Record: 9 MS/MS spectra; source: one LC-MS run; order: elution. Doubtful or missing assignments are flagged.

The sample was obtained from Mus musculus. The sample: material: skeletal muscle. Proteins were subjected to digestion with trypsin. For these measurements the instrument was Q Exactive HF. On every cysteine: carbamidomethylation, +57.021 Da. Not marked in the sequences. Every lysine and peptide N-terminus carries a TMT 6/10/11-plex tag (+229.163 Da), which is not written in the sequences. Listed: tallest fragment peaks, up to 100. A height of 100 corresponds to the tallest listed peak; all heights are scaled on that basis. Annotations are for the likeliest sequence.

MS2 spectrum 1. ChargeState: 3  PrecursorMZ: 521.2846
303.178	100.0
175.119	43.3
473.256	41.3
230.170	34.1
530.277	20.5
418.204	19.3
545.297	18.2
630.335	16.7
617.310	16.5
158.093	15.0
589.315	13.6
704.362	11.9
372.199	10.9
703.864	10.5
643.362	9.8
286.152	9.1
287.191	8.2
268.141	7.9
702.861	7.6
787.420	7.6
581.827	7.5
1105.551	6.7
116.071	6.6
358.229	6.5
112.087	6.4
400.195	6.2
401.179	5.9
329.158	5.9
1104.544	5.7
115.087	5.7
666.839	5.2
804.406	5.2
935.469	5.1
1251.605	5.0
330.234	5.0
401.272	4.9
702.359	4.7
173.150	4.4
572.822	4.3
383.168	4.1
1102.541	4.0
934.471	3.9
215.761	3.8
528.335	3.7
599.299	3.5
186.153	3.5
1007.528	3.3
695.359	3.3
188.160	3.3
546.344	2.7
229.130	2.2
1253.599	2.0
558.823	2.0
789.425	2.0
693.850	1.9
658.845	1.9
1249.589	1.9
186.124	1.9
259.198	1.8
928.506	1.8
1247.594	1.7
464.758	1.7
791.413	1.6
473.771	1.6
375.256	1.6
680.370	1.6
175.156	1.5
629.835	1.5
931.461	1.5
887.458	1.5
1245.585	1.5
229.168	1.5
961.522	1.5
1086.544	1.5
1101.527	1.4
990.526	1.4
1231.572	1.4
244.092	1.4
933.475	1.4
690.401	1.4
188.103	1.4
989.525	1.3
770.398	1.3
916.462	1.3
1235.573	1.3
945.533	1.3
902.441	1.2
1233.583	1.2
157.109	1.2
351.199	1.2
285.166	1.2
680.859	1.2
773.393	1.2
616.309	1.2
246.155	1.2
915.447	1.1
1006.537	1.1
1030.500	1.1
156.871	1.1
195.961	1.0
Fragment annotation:
112.087: immonium R-NH3
157.109: y1-H2O
158.093: y1-NH3
175.119: y1
229.130: y2-NH3
230.170: whole tag
244.092: int. ADG
246.155: y2
259.198: a1
285.166: y3-H2O
286.152: y3-NH3
287.191: b1
303.178: y3
330.234: a2
358.229: b2
400.195: y4-H2O
401.179: y4-NH3
418.204: y4
464.758: y7-NH3++
473.256: b3
528.335: int. P(+15.99)GK
530.277: b4
545.297: y9++
572.822: b8++
589.315: a5
599.299: b5-H2O
617.310: b5
630.335: b9++
643.362: int. P(+15.99)GKD
658.845: b10++
928.506: y7-NH3
945.533: y7
Sequences that fit:
- GADGSP(+15.99)GKDGAR [medium]

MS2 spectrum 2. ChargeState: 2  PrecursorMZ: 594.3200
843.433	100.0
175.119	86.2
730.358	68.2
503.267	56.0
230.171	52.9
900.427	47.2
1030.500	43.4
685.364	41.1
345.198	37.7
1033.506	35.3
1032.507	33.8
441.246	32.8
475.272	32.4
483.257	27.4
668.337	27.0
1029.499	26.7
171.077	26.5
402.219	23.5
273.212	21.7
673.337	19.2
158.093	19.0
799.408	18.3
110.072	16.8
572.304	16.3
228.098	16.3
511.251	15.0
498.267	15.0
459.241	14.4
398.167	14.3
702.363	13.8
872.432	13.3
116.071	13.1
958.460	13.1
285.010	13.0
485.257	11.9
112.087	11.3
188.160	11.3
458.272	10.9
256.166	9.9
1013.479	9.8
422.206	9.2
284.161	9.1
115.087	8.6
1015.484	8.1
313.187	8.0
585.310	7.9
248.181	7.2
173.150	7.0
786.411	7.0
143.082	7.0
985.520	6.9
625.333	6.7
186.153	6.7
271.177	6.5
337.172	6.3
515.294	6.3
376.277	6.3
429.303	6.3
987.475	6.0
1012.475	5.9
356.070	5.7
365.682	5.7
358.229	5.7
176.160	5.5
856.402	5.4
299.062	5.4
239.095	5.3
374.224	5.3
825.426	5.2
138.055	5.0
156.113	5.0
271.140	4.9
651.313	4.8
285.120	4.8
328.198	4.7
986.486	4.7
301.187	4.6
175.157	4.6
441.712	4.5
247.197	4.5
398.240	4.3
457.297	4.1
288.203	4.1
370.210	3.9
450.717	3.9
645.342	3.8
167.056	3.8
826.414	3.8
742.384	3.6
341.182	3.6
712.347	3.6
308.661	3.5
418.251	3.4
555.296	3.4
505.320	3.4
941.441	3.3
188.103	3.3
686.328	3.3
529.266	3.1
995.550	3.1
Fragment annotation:
112.087: immonium R-NH3
143.082: int. P(+15.99)G-CO
158.093: y1-NH3
171.077: int. P(+15.99)G
175.119: y1
228.098: int. P(+15.99)GG
230.171: whole tag
271.177: y2-NH3
284.161: int. P(+15.99)GI
285.120: int. GGP(+15.99)G
288.203: y2
328.198: y3-NH3
341.182: int. GP(+15.99)GI
345.198: b1
374.224: a2
398.167: int. P(+15.99)GGP(+15.99)G
402.219: b2
441.246: y4-NH3
458.272: y4
475.272: a3
485.257: b3-H2O
498.267: y5-NH3
503.267: b3
511.251: int. P(+15.99)GGP(+15.99)GI
515.294: y5
585.310: p-H2O++
645.342: a5
668.337: y7-NH3
673.337: b5
685.364: y7
702.363: a6
712.347: b6-H2O
730.358: b6
786.411: y8
825.426: y9-H2O
826.414: y9-NH3
843.433: y9
872.432: a8
900.427: b8
Sequences that fit:
- DGTP(+15.99)GGP(+15.99)GIR [medium]

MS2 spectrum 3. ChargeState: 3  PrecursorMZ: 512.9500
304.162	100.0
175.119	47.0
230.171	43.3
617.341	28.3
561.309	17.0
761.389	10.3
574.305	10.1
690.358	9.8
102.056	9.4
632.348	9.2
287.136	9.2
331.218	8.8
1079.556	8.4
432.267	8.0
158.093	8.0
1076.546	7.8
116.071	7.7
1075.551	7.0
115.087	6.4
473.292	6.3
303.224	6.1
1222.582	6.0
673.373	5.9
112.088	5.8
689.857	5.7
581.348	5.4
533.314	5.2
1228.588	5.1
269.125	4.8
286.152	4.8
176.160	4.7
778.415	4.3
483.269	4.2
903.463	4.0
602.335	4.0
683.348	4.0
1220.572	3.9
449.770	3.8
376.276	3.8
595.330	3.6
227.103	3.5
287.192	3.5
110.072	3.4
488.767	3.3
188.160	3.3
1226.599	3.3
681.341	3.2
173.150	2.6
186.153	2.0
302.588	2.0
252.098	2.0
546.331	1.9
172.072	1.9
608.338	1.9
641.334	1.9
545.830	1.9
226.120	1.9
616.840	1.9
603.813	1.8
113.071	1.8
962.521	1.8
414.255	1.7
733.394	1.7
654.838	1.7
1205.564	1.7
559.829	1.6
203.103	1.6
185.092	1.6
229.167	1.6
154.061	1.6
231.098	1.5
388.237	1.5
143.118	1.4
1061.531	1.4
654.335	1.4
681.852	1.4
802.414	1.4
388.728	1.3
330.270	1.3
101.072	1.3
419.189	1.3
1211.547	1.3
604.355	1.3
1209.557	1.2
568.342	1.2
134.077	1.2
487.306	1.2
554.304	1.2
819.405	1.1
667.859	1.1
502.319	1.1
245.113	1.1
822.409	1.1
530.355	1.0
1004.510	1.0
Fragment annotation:
102.056: immonium E
112.088: immonium R-NH3
158.093: y1-NH3
175.119: y1
203.103: int. TE-CO
230.171: whole tag
231.098: int. TE
286.152: y2-H2O
287.136: y2-NH3
303.224: a1
304.162: y2
331.218: b1
388.728: y4++
414.255: b2-H2O
419.189: y3
432.267: b2
473.292: int. KN(+0.98)
487.306: int. EK
488.767: y6++
533.314: a3
559.829: b6++
561.309: b3
602.335: int. EKN(+0.98)
603.813: y8++
604.355: a4
608.338: b7-H2O++
617.341: b7++
632.348: b4
673.373: int. AEKN(+0.98)
733.394: a5
761.389: b5
Sequences that fit:
- TTEAEKN(+0.98)ER [high]
Monoisotopic mass: 1535.8197 Da | Error: +5.5 ppm | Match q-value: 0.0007

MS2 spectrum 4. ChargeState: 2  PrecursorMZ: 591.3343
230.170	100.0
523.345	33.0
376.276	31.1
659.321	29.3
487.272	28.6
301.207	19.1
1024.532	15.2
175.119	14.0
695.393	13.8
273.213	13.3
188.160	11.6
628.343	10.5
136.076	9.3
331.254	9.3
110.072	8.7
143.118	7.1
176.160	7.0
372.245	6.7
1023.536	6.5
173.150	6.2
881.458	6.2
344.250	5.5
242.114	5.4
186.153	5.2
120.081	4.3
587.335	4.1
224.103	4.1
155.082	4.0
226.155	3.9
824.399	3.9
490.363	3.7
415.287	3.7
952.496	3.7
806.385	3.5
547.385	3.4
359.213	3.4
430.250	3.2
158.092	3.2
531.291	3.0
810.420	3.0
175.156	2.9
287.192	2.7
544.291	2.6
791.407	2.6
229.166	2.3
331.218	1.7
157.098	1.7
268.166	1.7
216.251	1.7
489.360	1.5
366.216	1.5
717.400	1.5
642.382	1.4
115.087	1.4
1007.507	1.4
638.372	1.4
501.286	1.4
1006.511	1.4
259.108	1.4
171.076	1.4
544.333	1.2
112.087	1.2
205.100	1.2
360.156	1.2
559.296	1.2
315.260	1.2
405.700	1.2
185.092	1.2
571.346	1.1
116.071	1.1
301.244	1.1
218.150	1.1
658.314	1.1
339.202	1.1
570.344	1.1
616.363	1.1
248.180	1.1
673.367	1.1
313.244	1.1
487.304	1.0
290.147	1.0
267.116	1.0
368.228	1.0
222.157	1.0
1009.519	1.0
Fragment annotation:
120.081: immonium F
230.170: whole tag
273.213: a1
301.207: b1
344.250: a2
372.245: b2
376.276: y1
487.272: b3
523.345: y2
544.291: b4
638.372: y3
659.321: b5
695.393: y4
806.385: b6
810.420: y5
881.458: y6
Sequences that fit:
- AADGDFK [high]
Monoisotopic mass: 1180.6494 Da | Error: +3.9 ppm | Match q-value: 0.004

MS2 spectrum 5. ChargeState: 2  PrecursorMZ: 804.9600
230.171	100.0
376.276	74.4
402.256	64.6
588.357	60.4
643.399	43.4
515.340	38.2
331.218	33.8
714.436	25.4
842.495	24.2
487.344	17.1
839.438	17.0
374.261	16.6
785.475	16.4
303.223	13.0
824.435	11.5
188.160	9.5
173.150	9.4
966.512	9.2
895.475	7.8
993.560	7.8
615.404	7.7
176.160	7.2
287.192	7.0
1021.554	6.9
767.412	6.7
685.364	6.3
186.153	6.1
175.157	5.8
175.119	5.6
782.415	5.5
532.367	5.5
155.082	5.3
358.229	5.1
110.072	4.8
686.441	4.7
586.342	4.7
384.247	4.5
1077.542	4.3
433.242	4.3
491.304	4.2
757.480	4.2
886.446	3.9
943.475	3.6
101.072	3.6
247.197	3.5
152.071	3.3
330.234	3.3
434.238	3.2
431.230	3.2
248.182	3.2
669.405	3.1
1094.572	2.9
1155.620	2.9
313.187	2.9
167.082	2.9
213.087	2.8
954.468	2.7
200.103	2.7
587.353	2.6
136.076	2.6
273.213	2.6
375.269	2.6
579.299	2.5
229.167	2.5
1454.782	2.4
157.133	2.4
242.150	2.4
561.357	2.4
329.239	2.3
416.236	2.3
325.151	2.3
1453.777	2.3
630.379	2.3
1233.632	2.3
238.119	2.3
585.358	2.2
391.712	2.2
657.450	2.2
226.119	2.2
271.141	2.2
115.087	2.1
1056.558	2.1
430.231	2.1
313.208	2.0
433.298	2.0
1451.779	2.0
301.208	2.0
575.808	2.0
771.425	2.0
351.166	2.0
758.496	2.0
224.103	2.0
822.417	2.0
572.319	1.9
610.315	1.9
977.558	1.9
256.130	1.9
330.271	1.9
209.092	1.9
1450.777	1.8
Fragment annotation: -
Sequences that fit: unidentified

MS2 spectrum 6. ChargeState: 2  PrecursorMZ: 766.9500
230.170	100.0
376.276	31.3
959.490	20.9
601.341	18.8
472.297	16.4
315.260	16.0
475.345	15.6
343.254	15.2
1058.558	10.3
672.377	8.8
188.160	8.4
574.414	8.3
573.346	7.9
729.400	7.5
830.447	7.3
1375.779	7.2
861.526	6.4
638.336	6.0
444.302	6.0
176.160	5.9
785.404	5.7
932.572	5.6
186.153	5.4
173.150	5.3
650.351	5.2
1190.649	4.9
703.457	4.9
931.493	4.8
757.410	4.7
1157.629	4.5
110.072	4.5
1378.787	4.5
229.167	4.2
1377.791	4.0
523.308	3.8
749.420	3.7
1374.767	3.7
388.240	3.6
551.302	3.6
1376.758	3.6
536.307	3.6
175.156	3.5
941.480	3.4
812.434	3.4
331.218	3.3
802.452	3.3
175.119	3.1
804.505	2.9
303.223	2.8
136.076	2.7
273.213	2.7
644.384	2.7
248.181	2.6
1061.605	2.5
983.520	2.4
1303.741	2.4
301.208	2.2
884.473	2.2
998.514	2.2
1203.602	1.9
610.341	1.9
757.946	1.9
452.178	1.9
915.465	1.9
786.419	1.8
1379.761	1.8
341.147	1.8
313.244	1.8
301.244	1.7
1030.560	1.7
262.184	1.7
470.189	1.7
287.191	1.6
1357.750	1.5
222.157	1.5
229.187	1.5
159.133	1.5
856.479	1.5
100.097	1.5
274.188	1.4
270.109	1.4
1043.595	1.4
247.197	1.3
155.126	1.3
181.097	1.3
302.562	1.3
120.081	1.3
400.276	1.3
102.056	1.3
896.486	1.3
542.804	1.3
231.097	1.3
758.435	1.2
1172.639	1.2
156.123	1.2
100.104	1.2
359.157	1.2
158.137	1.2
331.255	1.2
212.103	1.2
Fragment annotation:
102.056: immonium E
230.170: whole tag
231.097: int. TE
315.260: a1
343.254: b1
359.157: int. EAGT
376.276: y1
444.302: a2
472.297: b2
475.345: y2
573.346: a3
574.414: y3
601.341: b3
644.384: a4
672.377: b4
703.457: y4
729.400: b5
757.946: p-H2O++
758.435: p-NH3++
802.452: a6
804.505: y5
812.434: b6-H2O
830.447: b6
861.526: y6
931.493: a7
932.572: y7
941.480: b7-H2O
959.490: b7
1030.560: a8
1043.595: y8-H2O
1058.558: b8
1061.605: y8
1157.629: b9
1172.639: y9-H2O
1190.649: y9
Sequences that fit:
- IQ(+0.98)EAGTEVVK [high]
Monoisotopic mass: 1531.8863 Da | Error: -0.6 ppm | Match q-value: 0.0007

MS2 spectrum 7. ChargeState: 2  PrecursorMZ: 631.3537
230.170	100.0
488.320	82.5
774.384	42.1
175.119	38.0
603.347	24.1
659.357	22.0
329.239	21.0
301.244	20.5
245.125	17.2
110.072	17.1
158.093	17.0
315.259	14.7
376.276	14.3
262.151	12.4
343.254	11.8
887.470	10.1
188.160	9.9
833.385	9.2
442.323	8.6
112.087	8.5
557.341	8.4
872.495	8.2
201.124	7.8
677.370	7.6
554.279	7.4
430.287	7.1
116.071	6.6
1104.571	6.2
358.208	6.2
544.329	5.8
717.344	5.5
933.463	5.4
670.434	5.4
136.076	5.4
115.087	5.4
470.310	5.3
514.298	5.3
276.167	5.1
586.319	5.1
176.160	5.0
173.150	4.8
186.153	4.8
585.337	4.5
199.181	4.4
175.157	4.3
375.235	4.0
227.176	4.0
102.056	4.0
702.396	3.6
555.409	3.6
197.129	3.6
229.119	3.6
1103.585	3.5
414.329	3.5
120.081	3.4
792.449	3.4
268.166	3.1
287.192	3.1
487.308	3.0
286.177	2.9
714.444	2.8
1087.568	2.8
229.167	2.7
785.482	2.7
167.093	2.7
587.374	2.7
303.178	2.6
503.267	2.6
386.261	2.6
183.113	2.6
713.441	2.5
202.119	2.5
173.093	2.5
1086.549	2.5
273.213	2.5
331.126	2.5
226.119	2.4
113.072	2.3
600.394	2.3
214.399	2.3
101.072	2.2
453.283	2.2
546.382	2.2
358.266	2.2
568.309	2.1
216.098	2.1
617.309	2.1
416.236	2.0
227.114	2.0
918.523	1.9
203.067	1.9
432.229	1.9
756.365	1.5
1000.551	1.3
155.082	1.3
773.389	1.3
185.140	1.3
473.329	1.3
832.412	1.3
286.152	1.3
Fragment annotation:
112.087: immonium R-NH3
158.093: y1-NH3
175.119: y1
183.113: int. LS-H2O
199.181: int. LL-CO
201.124: int. LS
216.098: int. TN
227.176: int. LL
229.119: int. N(+0.98)L
230.170: whole tag
245.125: y2-NH3
262.151: y2
301.244: a1
329.239: b1
331.126: int. TND
358.208: y3-NH3
375.235: y3
430.287: b2
470.310: y4-H2O
488.320: y4
544.329: b3
585.337: y5-H2O
586.319: y5-NH3
603.347: y5
659.357: b4
774.384: b5
832.412: y7
887.470: b6
933.463: y8
1000.551: b7
Sequences that fit:
- VTNDN(+0.98)LLSR [high]
Monoisotopic mass: 1260.6877 Da | Error: +4.1 ppm | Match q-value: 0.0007

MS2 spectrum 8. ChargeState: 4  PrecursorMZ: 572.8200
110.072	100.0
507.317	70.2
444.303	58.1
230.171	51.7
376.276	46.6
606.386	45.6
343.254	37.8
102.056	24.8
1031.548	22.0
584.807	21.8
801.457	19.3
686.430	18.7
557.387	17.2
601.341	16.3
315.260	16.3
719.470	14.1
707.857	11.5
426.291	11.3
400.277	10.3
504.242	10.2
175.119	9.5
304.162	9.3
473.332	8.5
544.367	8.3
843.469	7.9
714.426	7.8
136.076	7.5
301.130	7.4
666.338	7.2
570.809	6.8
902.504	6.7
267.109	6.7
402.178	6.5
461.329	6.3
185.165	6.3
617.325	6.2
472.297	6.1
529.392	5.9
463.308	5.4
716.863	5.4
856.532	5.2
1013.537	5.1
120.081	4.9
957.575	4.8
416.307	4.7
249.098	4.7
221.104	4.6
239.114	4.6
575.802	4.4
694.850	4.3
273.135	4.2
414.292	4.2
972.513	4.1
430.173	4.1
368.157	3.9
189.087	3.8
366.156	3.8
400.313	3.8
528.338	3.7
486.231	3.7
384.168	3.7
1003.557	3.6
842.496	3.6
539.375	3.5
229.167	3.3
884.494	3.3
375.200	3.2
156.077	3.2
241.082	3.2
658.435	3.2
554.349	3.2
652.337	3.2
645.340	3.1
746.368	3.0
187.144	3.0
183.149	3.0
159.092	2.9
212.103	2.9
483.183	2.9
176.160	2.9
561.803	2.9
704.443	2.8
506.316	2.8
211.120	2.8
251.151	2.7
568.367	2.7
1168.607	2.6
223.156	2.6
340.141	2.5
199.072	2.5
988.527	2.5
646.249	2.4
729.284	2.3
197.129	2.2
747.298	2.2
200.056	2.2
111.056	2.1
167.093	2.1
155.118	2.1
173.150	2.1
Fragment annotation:
102.056: immonium E
110.072: immonium H
136.076: immonium Y
211.120: int. TH-CO
221.104: int. TH-H2O
223.156: int. HL-CO
230.171: whole tag
239.114: int. TH
249.098: int. EH-H2O
251.151: int. HL
267.109: int. EH
273.135: int. HY-CO
301.130: int. HY
315.260: a1
343.254: b1
368.157: int. TEH
376.276: y1
384.168: int. HYT-H2O
402.178: int. HYT
416.307: a2
426.291: b2-H2O
430.173: int. EHY
444.303: b2
483.183: int. N(+0.98)TEH
507.317: y2
529.392: a3
539.375: b3-H2O
557.387: b3
575.802: b8-H2O++
584.807: b8++
606.386: y3
658.435: a4
666.338: b9++
686.430: b4
707.857: b10-H2O++
716.863: b10++
719.470: y4
801.457: b5
856.532: y5
884.494: b6-H2O
902.504: b6
957.575: y6
1003.557: a7
1013.537: b7-H2O
1031.548: b7
1168.607: b8
Sequences that fit:
- ITIEN(+0.98)TEHYTHLVMK [high]
Monoisotopic mass: 2287.2288 Da | Error: +9.6 ppm | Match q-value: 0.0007

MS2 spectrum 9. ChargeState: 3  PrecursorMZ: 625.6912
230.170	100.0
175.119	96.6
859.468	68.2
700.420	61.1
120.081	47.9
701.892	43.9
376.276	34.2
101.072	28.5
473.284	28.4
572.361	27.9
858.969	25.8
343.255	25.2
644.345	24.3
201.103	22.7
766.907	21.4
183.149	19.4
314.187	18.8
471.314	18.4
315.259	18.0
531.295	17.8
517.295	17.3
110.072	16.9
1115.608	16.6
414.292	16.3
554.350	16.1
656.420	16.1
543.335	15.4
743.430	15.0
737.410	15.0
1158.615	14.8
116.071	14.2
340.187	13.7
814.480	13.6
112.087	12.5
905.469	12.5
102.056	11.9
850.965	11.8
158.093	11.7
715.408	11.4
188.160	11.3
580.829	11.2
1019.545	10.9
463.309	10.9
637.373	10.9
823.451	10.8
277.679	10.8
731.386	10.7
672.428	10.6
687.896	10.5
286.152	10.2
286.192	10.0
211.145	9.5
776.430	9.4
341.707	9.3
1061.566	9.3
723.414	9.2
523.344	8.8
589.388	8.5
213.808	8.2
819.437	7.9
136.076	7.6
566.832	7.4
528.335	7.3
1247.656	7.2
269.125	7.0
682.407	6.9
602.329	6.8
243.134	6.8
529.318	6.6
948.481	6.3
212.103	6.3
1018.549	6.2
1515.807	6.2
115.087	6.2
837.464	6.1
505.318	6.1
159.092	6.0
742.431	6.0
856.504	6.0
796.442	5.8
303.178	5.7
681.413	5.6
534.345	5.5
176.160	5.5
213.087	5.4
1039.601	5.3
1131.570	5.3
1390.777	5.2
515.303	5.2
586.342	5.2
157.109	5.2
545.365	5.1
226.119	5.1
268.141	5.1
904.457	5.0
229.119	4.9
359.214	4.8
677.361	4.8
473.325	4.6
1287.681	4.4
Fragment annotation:
101.072: immonium Q
102.056: immonium E
112.087: immonium R-NH3
157.109: y1-H2O
158.093: y1-NH3
175.119: y1
230.170: whole tag
286.152: y2-NH3
303.178: y2
315.259: a1
343.255: b1
414.292: b2
471.314: b3
473.284: y4
554.350: b4-H2O
572.361: b4
602.329: y5
672.428: a5
682.407: b5-H2O
700.420: b5
715.408: y6
731.386: y13++
766.907: y14++
814.480: y7
948.481: y8-NH3
1158.615: y10-NH3
Sequences that fit:
- LAGTQPLEVLEAVQR, carrying a sodium ion in place of a proton (+21.982 Da) at an undetermined site [fairly high]